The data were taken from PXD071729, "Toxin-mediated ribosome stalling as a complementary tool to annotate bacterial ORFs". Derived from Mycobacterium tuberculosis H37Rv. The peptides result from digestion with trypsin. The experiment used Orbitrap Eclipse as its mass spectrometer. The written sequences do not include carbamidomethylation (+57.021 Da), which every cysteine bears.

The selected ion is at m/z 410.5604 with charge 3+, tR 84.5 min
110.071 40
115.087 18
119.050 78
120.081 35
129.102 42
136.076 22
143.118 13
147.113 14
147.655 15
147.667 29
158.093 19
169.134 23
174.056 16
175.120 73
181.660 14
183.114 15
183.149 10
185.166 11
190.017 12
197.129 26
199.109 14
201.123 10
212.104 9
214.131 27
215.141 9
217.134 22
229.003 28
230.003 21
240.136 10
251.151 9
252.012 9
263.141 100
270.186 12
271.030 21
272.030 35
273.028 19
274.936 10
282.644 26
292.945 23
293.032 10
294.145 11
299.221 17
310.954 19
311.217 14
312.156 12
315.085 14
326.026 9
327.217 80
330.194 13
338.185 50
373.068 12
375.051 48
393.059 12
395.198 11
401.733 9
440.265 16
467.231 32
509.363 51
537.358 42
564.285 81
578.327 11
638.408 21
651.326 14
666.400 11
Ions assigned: 564.285 (y(4)), 327.217 (b(3)), 175.120 (y(1)), 509.363 (a(5)), 338.185 (y(2)), 537.358 (b(5)), 467.231 (y(3)), 214.131 (b(2)), 282.644 (y(4)^2+), 136.076 (imm(Y)), 638.408 (a(6)), 158.093 (y(1)-NH3), 299.221 (a(3)), 395.198 (y(6)-NH3^2+), 578.327 (y(9)-NH3^2+), 666.400 (b(6))
Candidate: GRLPLEPEYR, probability 99%
Modifications: none; Precursor mass error: +2.4 ppm; Matched intensity: 37%; Backbone bonds with an ion: 7 of 9; Source protein: Putative amidase AmiC (amiC, P9WQ95); Position in protein: 199-208; Organism: Mycobacterium tuberculosis; Precursor neutral mass: 1228.659 Da; Order not fixed by the main ion series: G1-R2, P4-L5